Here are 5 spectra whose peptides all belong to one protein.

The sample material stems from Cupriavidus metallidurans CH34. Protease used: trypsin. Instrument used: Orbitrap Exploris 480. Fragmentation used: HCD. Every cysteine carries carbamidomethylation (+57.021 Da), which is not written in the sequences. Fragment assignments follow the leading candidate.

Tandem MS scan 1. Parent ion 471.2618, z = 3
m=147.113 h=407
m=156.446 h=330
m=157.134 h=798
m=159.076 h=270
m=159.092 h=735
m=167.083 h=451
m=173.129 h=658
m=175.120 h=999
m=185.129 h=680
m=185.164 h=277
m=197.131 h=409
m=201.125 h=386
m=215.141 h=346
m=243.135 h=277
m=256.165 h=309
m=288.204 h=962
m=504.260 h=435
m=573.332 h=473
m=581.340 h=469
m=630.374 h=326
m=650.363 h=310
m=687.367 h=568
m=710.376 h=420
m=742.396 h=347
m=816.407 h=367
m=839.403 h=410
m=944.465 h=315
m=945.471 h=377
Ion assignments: 175.120: y1 +R | 288.204: y2 +L | 687.367: y5 +HFD | 816.407: y6 +E | 944.465: y7 +Q | 185.129: b2 +IA | 256.165: b3 +A | 157.134: a2 | 945.471: y7 isotope
Suggested sequence: IAALVQEHFDLR
ID confidence: 99%

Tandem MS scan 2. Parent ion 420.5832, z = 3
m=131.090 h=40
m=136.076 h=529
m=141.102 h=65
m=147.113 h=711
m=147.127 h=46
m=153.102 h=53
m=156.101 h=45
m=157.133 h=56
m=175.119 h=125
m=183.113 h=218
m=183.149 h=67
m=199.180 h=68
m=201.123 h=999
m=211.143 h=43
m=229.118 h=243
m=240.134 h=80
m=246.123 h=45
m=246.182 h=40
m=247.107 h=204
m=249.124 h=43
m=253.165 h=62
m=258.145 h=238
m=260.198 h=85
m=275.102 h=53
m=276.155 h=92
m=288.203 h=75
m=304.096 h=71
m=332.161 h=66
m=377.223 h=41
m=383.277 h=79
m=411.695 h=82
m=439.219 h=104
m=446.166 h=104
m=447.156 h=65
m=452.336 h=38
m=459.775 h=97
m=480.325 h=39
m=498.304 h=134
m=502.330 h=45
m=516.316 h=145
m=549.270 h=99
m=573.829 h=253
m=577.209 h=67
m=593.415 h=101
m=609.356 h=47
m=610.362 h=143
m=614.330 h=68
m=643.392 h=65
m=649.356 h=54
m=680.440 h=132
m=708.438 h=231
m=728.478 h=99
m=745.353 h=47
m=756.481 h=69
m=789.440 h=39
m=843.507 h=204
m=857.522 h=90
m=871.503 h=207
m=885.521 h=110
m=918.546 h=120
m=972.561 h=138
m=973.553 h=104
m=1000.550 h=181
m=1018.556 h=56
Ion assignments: 147.113: y1 +K | 276.155: y2 +E | 439.219: y3 +Y | 649.356: y5 +PI | 918.546: y7 +LR | 459.775: y7(2+) | 516.316: y8(2+) +L | 573.829: y9(2+) +D | 229.118: b2 +LD | 708.438: b6 | 258.145: y2-H2O | 201.123: a2 | 680.440: a6 | 183.149: internal-PI-CO | 211.143: internal-PI | 383.277: internal-LLR | 498.304: internal-DLLR | 136.076: Imm-Y
Suggested sequence: LDLLRPIYEK
ID confidence: 99%

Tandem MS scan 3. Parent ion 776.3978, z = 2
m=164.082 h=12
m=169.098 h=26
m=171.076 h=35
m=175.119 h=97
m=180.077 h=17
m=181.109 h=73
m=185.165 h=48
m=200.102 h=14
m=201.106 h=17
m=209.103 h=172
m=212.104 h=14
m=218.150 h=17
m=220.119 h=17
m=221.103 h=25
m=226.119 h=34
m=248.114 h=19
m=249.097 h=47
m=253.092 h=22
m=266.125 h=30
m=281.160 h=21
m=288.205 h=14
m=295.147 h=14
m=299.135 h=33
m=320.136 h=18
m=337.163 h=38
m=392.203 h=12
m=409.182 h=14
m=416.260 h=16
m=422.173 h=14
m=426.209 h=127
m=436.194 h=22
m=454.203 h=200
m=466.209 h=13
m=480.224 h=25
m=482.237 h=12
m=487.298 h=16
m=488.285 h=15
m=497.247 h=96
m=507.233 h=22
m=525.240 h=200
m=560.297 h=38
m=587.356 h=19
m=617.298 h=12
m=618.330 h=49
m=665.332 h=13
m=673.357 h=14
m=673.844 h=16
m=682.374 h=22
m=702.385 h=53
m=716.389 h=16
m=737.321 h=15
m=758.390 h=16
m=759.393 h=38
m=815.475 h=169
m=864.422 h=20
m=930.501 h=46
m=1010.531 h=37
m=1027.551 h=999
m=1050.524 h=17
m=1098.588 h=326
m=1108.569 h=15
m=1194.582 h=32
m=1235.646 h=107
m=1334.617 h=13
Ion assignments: 175.119: y1 +R | 288.205: y2 +I | 416.260: y3 +Q | 487.298: y4 +A | 702.385: y6 +SQ | 815.475: y7 +I | 930.501: y8 +D | 1027.551: y9 +P | 1098.588: y10 +A | 1235.646: y11 +H | 618.330: y11(2+) | 454.203: b4 | 525.240: b5 +A | 737.321: b7 +PD | 1010.531: y9-NH3 | 673.357: y12-H2O(2+) | 673.844: y12-NH3(2+) | 171.076: b2-H2O | 299.135: b3-H2O | 436.194: b4-H2O | 507.233: b5-H2O | 426.209: a4 | 497.247: a5 | 169.098: internal-AP | 181.109: internal-HA-CO | 200.102: internal-QA | 209.103: internal-HA | 266.125: internal-QH | 337.163: internal-QHA
Suggested sequence: STQHAPDISQAQIR
ID confidence: 99%

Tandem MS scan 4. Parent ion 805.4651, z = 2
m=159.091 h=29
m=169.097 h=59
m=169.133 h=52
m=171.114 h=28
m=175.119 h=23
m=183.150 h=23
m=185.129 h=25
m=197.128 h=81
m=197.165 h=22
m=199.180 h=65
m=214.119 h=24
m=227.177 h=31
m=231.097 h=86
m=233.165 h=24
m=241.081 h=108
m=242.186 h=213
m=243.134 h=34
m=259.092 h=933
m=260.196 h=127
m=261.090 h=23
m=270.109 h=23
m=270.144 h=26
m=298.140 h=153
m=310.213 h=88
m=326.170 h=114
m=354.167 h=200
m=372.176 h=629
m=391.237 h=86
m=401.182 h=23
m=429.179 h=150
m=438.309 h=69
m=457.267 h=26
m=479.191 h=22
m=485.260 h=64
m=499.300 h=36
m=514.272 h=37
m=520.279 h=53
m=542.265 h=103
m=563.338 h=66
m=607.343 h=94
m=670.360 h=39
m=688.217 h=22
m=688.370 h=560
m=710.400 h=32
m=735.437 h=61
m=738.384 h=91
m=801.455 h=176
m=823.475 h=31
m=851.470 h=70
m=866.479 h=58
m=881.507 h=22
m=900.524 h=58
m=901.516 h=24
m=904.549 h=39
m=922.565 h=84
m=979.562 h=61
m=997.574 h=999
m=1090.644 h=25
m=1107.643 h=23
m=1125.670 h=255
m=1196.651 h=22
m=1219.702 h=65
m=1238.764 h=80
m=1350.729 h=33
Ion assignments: 260.196: y2 +LK | 391.237: y3 +M | 520.279: y4 +E | 688.370: y6 +PA | 801.455: y7 +L | 900.524: y8 +V | 997.574: y9 +P | 1125.670: y10 +K | 563.338: y10(2+) | 1238.764: y11 +I | 259.092: b2 +EE | 372.176: b3 +I | 485.260: b4 +I | 922.565: b8 | 1090.644: b10 +PA | 1219.702: b11 +E | 1350.729: b12 +M | 242.186: y2-H2O | 670.360: y6-H2O | 979.562: y9-H2O | 241.081: b2-H2O | 354.167: b3-H2O | 904.549: b8-H2O | 231.097: a2 | 457.267: a4 | 169.097: internal-PA | 169.133: internal-PV-CO | 197.128: internal-PV | 199.180: internal-II-CO | 227.177: internal-II | 243.134: internal-EI | 261.090: internal-EM | 298.140: internal-PAE | 310.213: internal-PVL | 429.179: internal-PAEM | 438.309: internal-IKPV | 542.265: internal-PAEML | 607.343: internal-PVLPAE
Suggested sequence: EEIIKPVLPAEMLK
ID confidence: 99%

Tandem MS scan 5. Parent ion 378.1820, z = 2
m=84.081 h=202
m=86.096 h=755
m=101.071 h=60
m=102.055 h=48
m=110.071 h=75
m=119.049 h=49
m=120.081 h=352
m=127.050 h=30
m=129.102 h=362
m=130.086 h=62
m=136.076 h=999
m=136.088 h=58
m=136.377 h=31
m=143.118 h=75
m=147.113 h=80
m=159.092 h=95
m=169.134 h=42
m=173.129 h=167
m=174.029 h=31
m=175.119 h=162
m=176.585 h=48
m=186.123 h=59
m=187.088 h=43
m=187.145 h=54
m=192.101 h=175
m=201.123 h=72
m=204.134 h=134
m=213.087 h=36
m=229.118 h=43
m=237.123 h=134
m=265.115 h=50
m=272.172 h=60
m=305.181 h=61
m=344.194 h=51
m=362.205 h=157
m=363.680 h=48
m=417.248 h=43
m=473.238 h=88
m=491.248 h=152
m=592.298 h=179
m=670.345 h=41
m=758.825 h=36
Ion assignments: 147.113: y1 +K | 204.134: y2 +G | 305.181: y3 +T | 362.205: y4 +G | 491.248: y5 +E | 592.298: y6 +T | 265.115: b2 +YT | 129.102: y1-H2O | 130.086: y1-NH3 | 186.123: y2-H2O | 344.194: y4-H2O | 473.238: y5-H2O | 237.123: a2 | 84.081: Imm-K-NH3 | 102.055: Imm-E | 136.076: Imm-Y
Suggested sequence: YTEGTGK
ID confidence: 99%

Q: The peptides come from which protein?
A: S-adenosylmethionine synthase (metK, Q1LS34).

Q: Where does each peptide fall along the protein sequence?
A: STQHAPDISQAQIR (190-203), EEIIKPVLPAEMLK (208-221), YTEGTGK (316-322), IAALVQEHFDLR (328-339), LDLLRPIYEK (347-356).

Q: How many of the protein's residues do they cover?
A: 15% (57 of 387 residues).